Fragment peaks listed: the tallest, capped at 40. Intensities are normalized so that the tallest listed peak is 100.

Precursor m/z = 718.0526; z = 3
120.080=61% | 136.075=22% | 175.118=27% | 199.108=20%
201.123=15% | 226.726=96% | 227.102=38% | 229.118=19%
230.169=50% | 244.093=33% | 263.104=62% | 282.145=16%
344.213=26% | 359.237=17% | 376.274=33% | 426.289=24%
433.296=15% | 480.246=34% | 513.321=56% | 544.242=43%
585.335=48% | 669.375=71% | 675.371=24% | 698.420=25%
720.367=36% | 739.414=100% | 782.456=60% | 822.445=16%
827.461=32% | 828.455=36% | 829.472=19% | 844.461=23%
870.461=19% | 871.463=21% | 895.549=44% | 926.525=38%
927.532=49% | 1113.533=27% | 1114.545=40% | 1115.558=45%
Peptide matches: {"[TMT6plex]-PVSPEMQDIVELPEIAR": "confident"}
Modified residues: a TMT 6/10/11-plex tag on the N-terminus | Molecular formula: C92[13C]4H159N22[15N]O30S | Precursor mass error: -4.1 ppm | Share of listed intensity explained: 33% | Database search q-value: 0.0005 | Residues whose order the peaks leave open: P1-V2, P4-E5, Q7-D8, P13-E14, I15-A16
Peak identities: 175.12 is y1, 359.24 is y3, 585.34 is y5, 698.42 is y6, 827.46 is y7, 926.53 is y8, 426.29 is b2, 513.32 is b3, 739.41 is b5, 870.46 is b6, 1113.53 is b8, 230.17 is whole tag, 871.46 is b6+i

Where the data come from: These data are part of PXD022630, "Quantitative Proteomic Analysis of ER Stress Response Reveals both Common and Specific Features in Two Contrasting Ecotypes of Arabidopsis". Sample from Arabidopsis thaliana. Sample details: material: whole seedlings. The protease used was trypsin. Instrument: Q Exactive; fragmentation: HCD.